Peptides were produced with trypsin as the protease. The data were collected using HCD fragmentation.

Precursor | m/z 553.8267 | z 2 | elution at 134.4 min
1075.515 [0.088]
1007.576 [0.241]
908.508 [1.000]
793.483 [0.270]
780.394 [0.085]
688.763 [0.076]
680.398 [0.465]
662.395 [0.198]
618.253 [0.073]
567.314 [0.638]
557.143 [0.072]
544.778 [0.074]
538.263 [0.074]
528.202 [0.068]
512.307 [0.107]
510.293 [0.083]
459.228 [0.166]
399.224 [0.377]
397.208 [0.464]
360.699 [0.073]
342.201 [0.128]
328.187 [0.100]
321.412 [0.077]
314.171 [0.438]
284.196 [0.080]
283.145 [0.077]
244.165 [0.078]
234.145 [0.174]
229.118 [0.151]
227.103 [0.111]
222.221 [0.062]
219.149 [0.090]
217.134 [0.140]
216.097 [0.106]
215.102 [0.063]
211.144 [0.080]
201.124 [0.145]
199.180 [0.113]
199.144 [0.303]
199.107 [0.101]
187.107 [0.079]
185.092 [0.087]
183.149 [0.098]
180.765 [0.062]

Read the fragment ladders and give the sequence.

The neutral mass is 1105.639 Da for the 2+ precursor at m/z 553.8267.

y ladder (C-terminus first), start = water + proton (19.018):
y2 234.145: +215.127 = tentatively K + S, order unknown
y3 397.208: +163.063 = Y
y4 510.293: +113.085 = L/I
y5 567.314: +57.021 = G
y6 680.398: +113.084 = L/I
y7 793.483: +113.085 = L/I
y8 908.508: +115.025 = D
y9 1007.576: +99.068 = V
Taking the last y ion from MH+ leaves 99.07 = V

Beginning at a proton (1.007), read the b ions from the N-terminus:
b2 199.144: +198.137 = maybe V + V
b3 314.171: +115.027 = D

Putting the steps together: VVDLLGLY<gap 215.127>. This is not a full sequence. I and L are not distinguished.

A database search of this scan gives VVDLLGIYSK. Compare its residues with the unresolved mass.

215.127 Da is SK, whose residues add up to 215.127.
Peptide mass: 1105.638 Da (calculated).

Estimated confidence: 0.99
Fragment annotation: 234.145 = y2, 397.208 = y3, 510.293 = y4, 567.314 = y5, 680.398 = y6, 793.483 = y7, 908.508 = y8, 1007.576 = y9, 199.144 = b2, 314.171 = b3, 187.107 = internal-VD-28, 201.124 = internal-DL-28, 215.102 = internal-VD, 229.118 = internal-DL, 284.196 = internal-LLG, 328.187 = internal-VDL, 342.201 = internal-DLL, 399.224 = internal-DLLG